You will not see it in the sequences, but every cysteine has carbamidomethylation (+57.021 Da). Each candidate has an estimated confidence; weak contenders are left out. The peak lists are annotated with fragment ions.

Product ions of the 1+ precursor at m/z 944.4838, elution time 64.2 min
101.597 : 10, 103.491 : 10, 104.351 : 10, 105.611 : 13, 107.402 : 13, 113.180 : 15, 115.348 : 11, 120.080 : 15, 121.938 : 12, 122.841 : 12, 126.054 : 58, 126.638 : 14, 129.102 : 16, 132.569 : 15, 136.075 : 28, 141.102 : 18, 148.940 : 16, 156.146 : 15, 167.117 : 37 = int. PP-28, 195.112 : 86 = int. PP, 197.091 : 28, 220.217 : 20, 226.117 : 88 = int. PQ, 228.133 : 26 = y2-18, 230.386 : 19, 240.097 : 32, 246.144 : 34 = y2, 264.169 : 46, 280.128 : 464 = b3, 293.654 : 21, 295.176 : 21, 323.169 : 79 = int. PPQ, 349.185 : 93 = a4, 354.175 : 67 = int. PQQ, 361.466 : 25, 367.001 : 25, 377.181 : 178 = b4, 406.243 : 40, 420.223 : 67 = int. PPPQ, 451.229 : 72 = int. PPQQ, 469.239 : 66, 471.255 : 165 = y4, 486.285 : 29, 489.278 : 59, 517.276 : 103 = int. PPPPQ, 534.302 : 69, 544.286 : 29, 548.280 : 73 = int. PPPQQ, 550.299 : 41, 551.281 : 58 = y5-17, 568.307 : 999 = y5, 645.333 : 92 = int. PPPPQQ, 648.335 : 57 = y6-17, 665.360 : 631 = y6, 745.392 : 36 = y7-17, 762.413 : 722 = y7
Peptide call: [-17.0265]-QAPPPPQQV
Assignment confidence: 99%
Calculated monoisotopic mass: 943.4763 Da
Cleavages seen: 5 of 8
Source protein: Forkhead box protein J3 (FOXJ3, Q9UPW0)
Neutral mass: 943.477 Da
Order taken from the database: Q1-A2, P6-Q7, Q8-V9

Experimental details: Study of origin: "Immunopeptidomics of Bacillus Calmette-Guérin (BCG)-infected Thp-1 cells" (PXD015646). Protease: none. Note that the instrument was Orbitrap Fusion Lumos.